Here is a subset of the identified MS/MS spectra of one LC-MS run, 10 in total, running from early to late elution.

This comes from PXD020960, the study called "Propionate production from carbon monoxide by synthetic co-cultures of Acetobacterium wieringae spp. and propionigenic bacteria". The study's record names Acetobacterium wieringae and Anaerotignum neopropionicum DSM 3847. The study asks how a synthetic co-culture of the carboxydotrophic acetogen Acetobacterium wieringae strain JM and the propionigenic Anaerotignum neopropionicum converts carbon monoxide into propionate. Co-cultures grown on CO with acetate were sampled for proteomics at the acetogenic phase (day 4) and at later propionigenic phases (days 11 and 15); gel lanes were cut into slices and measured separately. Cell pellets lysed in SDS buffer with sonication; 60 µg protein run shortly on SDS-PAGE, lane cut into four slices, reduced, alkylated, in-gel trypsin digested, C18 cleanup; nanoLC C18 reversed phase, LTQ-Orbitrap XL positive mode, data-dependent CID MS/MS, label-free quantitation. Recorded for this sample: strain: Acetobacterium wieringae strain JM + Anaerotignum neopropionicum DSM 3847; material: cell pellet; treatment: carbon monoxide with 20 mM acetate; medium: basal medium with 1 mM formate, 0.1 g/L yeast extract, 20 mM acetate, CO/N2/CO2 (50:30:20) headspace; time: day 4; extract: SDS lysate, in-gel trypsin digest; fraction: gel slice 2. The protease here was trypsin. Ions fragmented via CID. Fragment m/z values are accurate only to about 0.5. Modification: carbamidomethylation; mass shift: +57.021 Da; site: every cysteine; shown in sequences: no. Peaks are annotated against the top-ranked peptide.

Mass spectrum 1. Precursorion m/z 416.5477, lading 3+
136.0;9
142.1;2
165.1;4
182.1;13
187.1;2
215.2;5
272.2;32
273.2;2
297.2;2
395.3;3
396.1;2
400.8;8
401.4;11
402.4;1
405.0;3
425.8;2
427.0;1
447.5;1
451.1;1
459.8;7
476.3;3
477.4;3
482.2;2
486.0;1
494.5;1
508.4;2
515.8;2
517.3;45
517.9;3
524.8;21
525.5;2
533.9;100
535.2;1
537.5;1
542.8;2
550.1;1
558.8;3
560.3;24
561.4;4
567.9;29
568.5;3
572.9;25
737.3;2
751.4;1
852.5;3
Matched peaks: imm(Y) at 136.0; y1 at 182.1; b2 at 215.2; y8(2+) at 459.8; b9(2+) at 476.3; y9(2+) at 517.3; b10-H2O(2+) at 524.8; b10(2+) at 533.9; y10-H2O(2+) at 558.8; y10(2+) at 567.9
Candidates:
- LTDGKVHVTDY (0.99)
Calculated monoisotopic mass: 1246.6194 Da

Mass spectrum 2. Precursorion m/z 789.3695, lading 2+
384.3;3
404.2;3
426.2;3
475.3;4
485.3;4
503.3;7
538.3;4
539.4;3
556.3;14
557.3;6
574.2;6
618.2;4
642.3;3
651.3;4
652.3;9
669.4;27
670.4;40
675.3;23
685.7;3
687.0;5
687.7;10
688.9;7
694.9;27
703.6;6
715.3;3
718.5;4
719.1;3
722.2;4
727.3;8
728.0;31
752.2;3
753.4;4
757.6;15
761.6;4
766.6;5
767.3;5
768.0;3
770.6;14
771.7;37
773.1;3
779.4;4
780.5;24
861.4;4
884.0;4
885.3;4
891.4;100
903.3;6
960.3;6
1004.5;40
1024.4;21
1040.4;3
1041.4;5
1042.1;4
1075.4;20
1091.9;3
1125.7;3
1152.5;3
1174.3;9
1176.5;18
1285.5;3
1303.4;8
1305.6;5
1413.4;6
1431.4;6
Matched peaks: y4 at 404.2; a5 at 475.3; b6-H2O at 556.3; b6 at 574.2; y6 at 618.2; b7-H2O at 669.4; b7-NH3 at 670.4; y7 at 675.3; y14-H2O(2+) at 694.9; prec-H2O(2+) at 780.5; b9-H2O at 885.3; y9 at 891.4; b9 at 903.3; b10 at 960.3; y10 at 1004.5; y11 or b11 at 1075.4; b12 at 1174.3; y12 at 1176.5; b13-H2O at 1285.5; b13 at 1303.4; y13 at 1305.6; b15 at 1431.4
Candidates:
- GNTETAITDGDVEGAK (0.99)
Calculated monoisotopic mass: 1576.7217 Da

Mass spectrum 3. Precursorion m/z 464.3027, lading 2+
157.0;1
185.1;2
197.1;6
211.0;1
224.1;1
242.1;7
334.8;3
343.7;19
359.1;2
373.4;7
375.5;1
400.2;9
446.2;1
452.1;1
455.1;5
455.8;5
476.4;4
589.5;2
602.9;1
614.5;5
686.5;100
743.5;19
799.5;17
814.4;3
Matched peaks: b2 at 242.1; y6-H2O(2+) at 334.8; y6(2+) at 343.7; y7(2+) at 400.2; y4 at 476.4; y6 at 686.5; y7 at 799.5
Candidates:
- KLPITISR (0.99)
Calculated monoisotopic mass: 926.5913 Da

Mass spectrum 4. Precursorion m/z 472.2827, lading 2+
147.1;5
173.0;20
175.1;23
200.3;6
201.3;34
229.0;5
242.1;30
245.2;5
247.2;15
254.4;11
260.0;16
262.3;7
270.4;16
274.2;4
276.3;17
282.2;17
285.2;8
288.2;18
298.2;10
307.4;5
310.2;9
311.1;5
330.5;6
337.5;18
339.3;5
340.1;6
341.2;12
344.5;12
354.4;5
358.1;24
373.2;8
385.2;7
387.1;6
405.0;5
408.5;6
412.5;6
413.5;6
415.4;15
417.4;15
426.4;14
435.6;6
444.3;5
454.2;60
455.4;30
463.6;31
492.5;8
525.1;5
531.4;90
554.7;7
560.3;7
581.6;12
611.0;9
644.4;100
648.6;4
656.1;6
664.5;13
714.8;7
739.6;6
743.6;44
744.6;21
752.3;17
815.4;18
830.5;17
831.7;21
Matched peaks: y1 at 175.1; b2 at 201.3; b3-H2O at 282.2; y2 at 288.2; y3 at 417.4; prec-H2O(2+) at 463.6; y4 at 531.4; y5 at 644.4; y6 at 743.6; y6 13C at 744.6; y7 at 830.5
Candidates:
- ISVLNEIR (0.99)
Calculated monoisotopic mass: 942.5498 Da

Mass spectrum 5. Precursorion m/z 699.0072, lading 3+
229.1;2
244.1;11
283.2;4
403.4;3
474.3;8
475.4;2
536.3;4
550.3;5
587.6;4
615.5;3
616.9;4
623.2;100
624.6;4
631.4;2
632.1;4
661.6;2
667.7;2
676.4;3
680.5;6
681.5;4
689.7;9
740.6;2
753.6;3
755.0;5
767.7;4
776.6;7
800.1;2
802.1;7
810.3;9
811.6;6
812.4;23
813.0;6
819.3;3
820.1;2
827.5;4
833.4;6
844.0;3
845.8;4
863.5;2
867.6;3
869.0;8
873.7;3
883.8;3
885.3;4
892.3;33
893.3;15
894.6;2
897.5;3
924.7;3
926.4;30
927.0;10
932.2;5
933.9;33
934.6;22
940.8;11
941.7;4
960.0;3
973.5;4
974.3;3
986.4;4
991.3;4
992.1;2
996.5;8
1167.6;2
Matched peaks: a2 at 283.2; y3 at 403.4; y4 at 474.3; y4 13C at 475.4; b12(2+) at 689.7; y13(2+) at 755.0; b14(2+) at 810.3; y15(2+) at 863.5; y16(2+) at 892.3; b17(2+) at 960.0; y17(2+) at 973.5
Candidates:
- FYGGCVHVDTIEQIAIDR as its M+2 isotope (0.90)
Calculated monoisotopic mass: 2092.0048 Da

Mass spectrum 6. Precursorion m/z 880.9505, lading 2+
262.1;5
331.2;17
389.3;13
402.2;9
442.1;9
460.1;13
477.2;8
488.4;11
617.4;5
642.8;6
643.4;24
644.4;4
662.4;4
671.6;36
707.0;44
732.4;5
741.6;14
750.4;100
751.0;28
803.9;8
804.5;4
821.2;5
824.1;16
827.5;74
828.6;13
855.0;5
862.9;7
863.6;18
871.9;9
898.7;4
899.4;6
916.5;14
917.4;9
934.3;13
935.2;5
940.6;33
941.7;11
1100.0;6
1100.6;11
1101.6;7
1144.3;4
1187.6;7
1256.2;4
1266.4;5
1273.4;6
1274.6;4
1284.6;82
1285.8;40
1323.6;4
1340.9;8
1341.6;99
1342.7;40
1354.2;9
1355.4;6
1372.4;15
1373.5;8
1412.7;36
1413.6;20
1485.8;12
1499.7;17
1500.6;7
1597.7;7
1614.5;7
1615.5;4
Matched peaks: b2 at 262.1; b3-H2O at 331.2; y3 at 389.3; b4-H2O at 402.2; b5-NH3 at 460.1; b5 at 477.2; y4 at 488.4; y5 at 617.4; y11(2+) at 642.8; y12-H2O(2+) at 662.4; y12(2+) at 671.6; y13(2+) at 707.0; y14(2+) at 750.4; b8 at 821.2; y15(2+) at 824.1; y7 at 827.5; y7 13C at 828.6; prec-H2O(2+) at 871.9; b9-H2O at 916.5; b9-H2O 13C at 917.4; b9 at 934.3; b9 13C at 935.2; y8 at 940.6; y8 13C at 941.7; y9 at 1100.6; y9 13C at 1101.6; y10 at 1187.6; b12 at 1273.4; y11 at 1284.6; y11 13C at 1285.8; y12-H2O at 1323.6; y12 at 1341.6; y12 13C at 1342.7; y13 at 1412.7; y13 13C at 1413.6; b14 at 1485.8; y14 at 1499.7; y14 13C at 1500.6; b15-NH3 at 1597.7
Candidates:
- NFSAGPSCLPLEVLEK (0.99)
Calculated monoisotopic mass: 1759.8815 Da

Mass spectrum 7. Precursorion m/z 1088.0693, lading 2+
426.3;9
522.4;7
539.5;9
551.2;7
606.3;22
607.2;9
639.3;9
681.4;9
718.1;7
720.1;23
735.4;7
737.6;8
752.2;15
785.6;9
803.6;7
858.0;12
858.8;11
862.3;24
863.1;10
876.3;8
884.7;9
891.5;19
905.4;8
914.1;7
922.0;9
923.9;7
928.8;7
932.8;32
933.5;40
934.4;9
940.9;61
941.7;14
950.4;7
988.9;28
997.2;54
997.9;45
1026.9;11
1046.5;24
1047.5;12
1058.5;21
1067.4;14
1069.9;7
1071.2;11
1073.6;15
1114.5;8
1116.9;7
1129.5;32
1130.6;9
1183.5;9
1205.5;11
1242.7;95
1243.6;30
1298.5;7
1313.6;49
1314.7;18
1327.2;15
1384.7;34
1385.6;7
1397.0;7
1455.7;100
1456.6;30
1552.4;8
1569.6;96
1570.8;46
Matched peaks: b4 at 426.3; y5 at 606.3; y5 13C at 607.2; b16(2+) at 785.6; y8 at 862.3; y8 13C at 863.1; b18(2+) at 891.5; y9 at 933.5; y9 13C at 934.4; b19(2+) at 940.9; y10 at 1046.5; y10 13C at 1047.5; b10 at 1058.5; b11 at 1129.5; b11 13C at 1130.6; b12 at 1242.7; b12 13C at 1243.6; b13 at 1313.6; b13 13C at 1314.7; b14 at 1384.7; b14 13C at 1385.6; b15 at 1455.7; b15 13C at 1456.6; b16 at 1569.6; b16 13C at 1570.8
Candidates:
- KSPLVAFDAEAIAAANPDVIY (0.99)
Calculated monoisotopic mass: 2174.1259 Da

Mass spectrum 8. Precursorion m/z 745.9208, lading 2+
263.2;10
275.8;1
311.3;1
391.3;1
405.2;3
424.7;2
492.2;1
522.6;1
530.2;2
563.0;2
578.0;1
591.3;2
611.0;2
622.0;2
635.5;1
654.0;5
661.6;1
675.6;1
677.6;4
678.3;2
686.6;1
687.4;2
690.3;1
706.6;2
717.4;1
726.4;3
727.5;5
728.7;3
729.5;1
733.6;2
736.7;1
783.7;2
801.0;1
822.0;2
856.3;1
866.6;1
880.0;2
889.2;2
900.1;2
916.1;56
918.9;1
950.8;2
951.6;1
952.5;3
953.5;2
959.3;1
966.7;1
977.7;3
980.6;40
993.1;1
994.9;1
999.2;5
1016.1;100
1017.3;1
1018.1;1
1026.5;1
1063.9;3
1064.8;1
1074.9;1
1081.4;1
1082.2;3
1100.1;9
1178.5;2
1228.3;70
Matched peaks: y2 at 263.2; b9 at 900.1; b10 at 999.2; b11-H2O at 1082.2; b11 at 1100.1; b12 at 1228.3
Candidates:
- DMGILTIGVVTKPF (0.98)
Calculated monoisotopic mass: 1489.8214 Da

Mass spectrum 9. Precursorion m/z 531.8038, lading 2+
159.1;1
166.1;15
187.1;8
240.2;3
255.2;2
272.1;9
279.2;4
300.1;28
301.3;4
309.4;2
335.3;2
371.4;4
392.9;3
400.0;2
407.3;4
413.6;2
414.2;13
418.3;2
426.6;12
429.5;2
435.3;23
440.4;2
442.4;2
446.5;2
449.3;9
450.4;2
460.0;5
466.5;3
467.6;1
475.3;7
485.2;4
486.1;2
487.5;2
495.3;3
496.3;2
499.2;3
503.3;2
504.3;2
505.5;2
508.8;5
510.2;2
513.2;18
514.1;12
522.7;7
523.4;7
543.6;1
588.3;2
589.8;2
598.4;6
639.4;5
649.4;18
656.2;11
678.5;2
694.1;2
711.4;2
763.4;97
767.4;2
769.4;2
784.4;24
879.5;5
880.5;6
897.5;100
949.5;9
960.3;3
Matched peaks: y1 at 166.1; a2 at 272.1; y2 at 279.2; b2 at 300.1; y3 at 407.3; b3 at 414.2; b7(2+) at 449.3; y7(2+) at 475.3; a4 at 499.2; b4-NH3 at 510.2; b5-NH3 at 639.4; y5 at 649.4; b5 at 656.2; y6 at 763.4; b6 at 784.4; b7-H2O at 879.5; b7-NH3 at 880.5; b7 at 897.5; y7 at 949.5
Candidates:
- IWNLEKLF (0.99)
Calculated monoisotopic mass: 1061.5910 Da

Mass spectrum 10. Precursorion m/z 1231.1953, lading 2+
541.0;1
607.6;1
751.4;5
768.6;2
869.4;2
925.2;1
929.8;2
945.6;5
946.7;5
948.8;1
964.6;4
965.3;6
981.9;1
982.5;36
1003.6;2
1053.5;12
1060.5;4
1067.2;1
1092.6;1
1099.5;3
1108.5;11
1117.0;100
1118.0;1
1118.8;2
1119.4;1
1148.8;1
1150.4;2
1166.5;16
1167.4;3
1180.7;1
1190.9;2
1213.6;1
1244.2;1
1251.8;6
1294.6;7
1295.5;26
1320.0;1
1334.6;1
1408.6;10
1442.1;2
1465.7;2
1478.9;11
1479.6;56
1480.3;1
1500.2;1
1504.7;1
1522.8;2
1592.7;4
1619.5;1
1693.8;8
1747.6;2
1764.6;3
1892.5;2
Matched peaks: b7-NH3 at 751.4; b8 at 869.4; b9-H2O at 964.6; b9-NH3 at 965.3; b9 at 982.5; b10 at 1053.5; y10-NH3 at 1150.4; b11 at 1166.5; b12 at 1294.6; y11 at 1295.5; y12 at 1408.6; y13 at 1479.6; b14-H2O at 1504.7; y14 at 1592.7; y15 at 1693.8
Candidates:
- QLGIENITIAIQDLNQQLNIPL (0.90)
Calculated monoisotopic mass: 2460.3588 Da